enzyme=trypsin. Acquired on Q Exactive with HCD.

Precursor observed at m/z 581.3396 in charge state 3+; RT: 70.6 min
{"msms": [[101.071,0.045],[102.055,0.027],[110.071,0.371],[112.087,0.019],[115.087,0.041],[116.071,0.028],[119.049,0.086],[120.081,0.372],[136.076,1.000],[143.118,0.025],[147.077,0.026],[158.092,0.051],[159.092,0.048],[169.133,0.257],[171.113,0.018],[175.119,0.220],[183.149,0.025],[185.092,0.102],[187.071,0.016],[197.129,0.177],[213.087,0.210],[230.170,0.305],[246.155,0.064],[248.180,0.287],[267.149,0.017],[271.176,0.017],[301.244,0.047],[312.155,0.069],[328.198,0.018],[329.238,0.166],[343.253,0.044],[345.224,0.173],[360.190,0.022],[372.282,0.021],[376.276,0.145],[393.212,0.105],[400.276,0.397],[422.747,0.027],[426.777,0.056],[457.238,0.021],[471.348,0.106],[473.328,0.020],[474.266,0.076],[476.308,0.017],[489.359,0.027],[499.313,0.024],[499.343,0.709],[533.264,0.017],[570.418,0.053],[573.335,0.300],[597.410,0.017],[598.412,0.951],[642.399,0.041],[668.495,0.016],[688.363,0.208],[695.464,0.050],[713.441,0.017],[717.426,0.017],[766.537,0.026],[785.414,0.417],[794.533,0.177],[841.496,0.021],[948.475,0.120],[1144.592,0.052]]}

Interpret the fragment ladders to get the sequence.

For precursor m/z 581.3396 and charge 3+: neutral mass 1740.997 Da.

y ladder from the C-terminus, baseline water + proton = 19.018:
y1 175.119: +156.101 = R
y3 345.224: +170.105 = a gap (could be A + V, or G + L/I, in either order)
y4 474.266: +129.042 = E
y5 573.335: +99.069 = V
y6 688.363: +115.028 = D
y7 785.414: +97.051 = P
y8 948.475: +163.061 = Y
y10 1144.592: +196.117 = a gap (could be P + V, in either order)
Subtracting the last y ion from MH+: 597.41 = residues not identified by this step

The b ladder begins at 1.007 (a proton) and is read from the N-terminus:
b1 329.238: +328.231 = V with the terminal +229.16
b2 400.276: +71.038 = A
b3 499.343: +99.067 = V
b4 598.412: +99.069 = V
b5 695.464: +97.052 = P
b6 794.533: +99.069 = V

These singly charged ions give only part of the sequence: [+229.1629]-VAVVPVYPDVE{170.105}R.

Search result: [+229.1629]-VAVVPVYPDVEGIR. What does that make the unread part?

GI weighs 170.106, for the gap of 170.105.
The whole peptide comes to 1740.998 Da, against 1740.997 measured.

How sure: very strong
Peak annotations: 175.12 y1+; 345.22 y3+; 474.27 y4+; 573.34 y5+; 688.36 y6+; 785.41 y7+; 393.21 y7++; 948.48 y8+; 1144.59 y10+; 329.24 b1+; 400.28 b2+; 499.34 b3+; 598.41 b4+; 695.46 b5+; 794.53 b6+; 158.09 y1-NH3+; 271.18 y2-NH3+; 328.20 y3-NH3+; 457.24 y4-NH3+; 301.24 a1+; 372.28 a2+; 471.35 a3+; 570.42 a4+; 766.54 a6+; 143.12 AV-CO internal; 169.13 VP-CO internal; 171.11 AV internal; 185.09 PD-CO internal; 187.07 EG internal; 197.13 VP internal; 213.09 PD internal; 312.16 PDV internal; 360.19 PVY internal; 102.06 imm E; 112.09 imm R-NH3; 136.08 imm Y; 230.17 cleaved tag